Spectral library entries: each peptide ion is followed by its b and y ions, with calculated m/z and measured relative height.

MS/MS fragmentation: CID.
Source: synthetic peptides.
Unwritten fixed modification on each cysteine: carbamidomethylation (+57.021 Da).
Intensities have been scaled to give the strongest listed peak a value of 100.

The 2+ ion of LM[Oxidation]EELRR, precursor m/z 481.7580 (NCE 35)
[175.119, 54] y(1)
[261.127, 33] b(2)
[287.177, 50] y(4)(2+)
[331.220, 15] y(2)
[351.698, 54] y(5)(2+)
[390.169, 28] b(3)
[394.702, 8] b(6)(2+)
[425.216, 37] y(6)(2+)
[444.304, 100] y(3)
[519.212, 31] b(4)
[573.347, 28] y(4)
[632.296, 15] b(5)
[702.389, 32] y(5)
[788.397, 62] b(6)
[849.425, 3] y(6)

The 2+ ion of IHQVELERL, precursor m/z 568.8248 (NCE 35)
[239.642, 1] b(4)(2+)
[251.150, 60] b(2)
[288.203, 5] y(2)
[304.164, 1] b(5)(2+)
[330.190, 1] y(5)(2+)
[360.706, 1] b(6)(2+)
[379.209, 25] b(3)
[417.246, 5] y(3)
[425.227, 1] b(7)(2+)
[443.753, 1] y(7)(2+)
[478.277, 9] b(4)
[503.277, 19] b(8)(2+)
[512.283, 80] y(8)(2+)
[530.330, 10] y(4)
[607.320, 6] b(5)
[659.372, 20] y(5)
[720.404, 3] b(6)
[758.441, 41] y(6)
[849.446, 3] b(7)
[886.499, 100] y(7)
[1005.548, 1] b(8)
[1023.558, 1] y(8)

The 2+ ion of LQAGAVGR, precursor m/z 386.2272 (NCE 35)
[175.119, 6] y(1)
[230.137, 1] y(5)(2+)
[232.140, 4] y(2)
[242.150, 50] b(2)
[265.656, 1] y(6)(2+)
[313.187, 15] b(3)
[329.685, 8] y(7)(2+)
[331.209, 6] y(3)
[370.208, 2] b(4)
[402.246, 2] y(4)
[441.246, 3] b(5)
[459.267, 20] y(5)
[530.305, 100] y(6)
[540.314, 3] b(6)
[597.336, 3] b(7)
[658.363, 13] y(7)

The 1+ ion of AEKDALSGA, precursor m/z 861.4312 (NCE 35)
[329.182, 11] b(3)
[347.193, 1] y(4)
[418.230, 1] y(5)
[444.209, 4] b(4)
[515.246, 2] b(5)
[533.257, 2] y(6)
[661.352, 23] y(7)
[715.362, 1] b(7)
[772.384, 100] b(8)
[790.394, 4] y(8)

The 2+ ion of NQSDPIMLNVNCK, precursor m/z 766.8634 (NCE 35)
[243.109, 11] b(2)
[307.143, 4] y(2)
[330.141, 4] b(3)
[374.195, 2] y(6)(2+)
[421.186, 20] y(3)
[445.168, 26] b(4)
[496.257, 1] y(8)(2+)
[520.255, 11] y(4)
[542.221, 1] b(5)
[544.783, 6] y(9)(2+)
[602.297, 2] y(10)(2+)
[634.298, 49] y(5)
[645.813, 3] y(11)(2+)
[655.305, 17] b(6)
[709.842, 10] y(12)(2+)
[747.382, 26] y(6)
[786.345, 17] b(7)
[878.422, 36] y(7)
[899.429, 31] b(8)
[991.506, 2] y(8)
[1013.472, 5] b(9)
[1088.559, 100] y(9)
[1112.541, 14] b(10)
[1203.586, 21] y(10)
[1226.583, 3] b(11)
[1290.618, 47] y(11)
[1386.614, 4] b(12)

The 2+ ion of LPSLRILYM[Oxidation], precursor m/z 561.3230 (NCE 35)
[166.053, 6] y(1)
[211.144, 5] b(2)
[284.184, 1] b(5)(2+)
[298.176, 2] b(3)
[329.117, 56] y(2)
[340.726, 1] b(6)(2+)
[397.268, 1] b(7)(2+)
[411.260, 1] b(4)
[442.201, 5] y(3)
[456.255, 4] y(7)(2+)
[478.800, 4] b(8)(2+)
[504.781, 100] y(8)(2+)
[555.285, 2] y(4)
[567.361, 3] b(5)
[680.445, 11] b(6)
[711.386, 8] y(5)
[793.529, 64] b(7)
[824.470, 4] y(6)
[911.502, 26] y(7)
[956.593, 26] b(8)
[1008.555, 5] y(8)

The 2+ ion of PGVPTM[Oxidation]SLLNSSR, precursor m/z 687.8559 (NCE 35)
[254.150, 14] b(3)
[262.151, 1] y(2)
[345.201, 1] y(6)(2+)
[349.183, 4] y(3)
[351.203, 2] b(4)
[452.250, 1] b(5)
[462.234, 1] y(8)(2+)
[463.226, 10] y(4)
[512.758, 3] y(9)(2+)
[561.285, 100] y(10)(2+)
[576.310, 13] y(5)
[599.286, 2] b(6)
[610.819, 15] y(11)(2+)
[639.330, 1] y(12)(2+)
[689.394, 1] y(6)
[776.426, 14] y(7)
[799.402, 2] b(8)
[912.486, 4] b(9)
[923.461, 8] y(8)
[1024.509, 6] y(9)
[1026.529, 2] b(10)
[1113.561, 1] b(11)
[1121.562, 92] y(10)
[1200.593, 1] b(12)
[1220.630, 1] y(11)
[1277.652, 2] y(12)

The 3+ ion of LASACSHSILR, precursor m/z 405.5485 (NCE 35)
[175.119, 1] y(1)
[185.128, 9] b(2)
[201.147, 1] y(3)(2+)
[272.160, 1] b(3)
[288.203, 1] y(2)
[313.193, 1] y(5)(2+)
[343.198, 1] b(4)
[356.709, 1] y(6)(2+)
[364.163, 1] b(7)(2+)
[401.287, 1] y(3)
[436.724, 1] y(7)(2+)
[464.221, 1] b(9)(2+)
[472.243, 4] y(8)(2+)
[488.319, 2] y(4)
[503.228, 1] b(5)
[515.759, 100] y(9)(2+)
[520.763, 1] b(10)(2+)
[551.277, 18] y(10)(2+)
[590.260, 1] b(6)
[625.378, 1] y(5)
[712.410, 1] y(6)
[727.319, 1] b(7)
[872.441, 1] y(7)
[927.435, 1] b(9)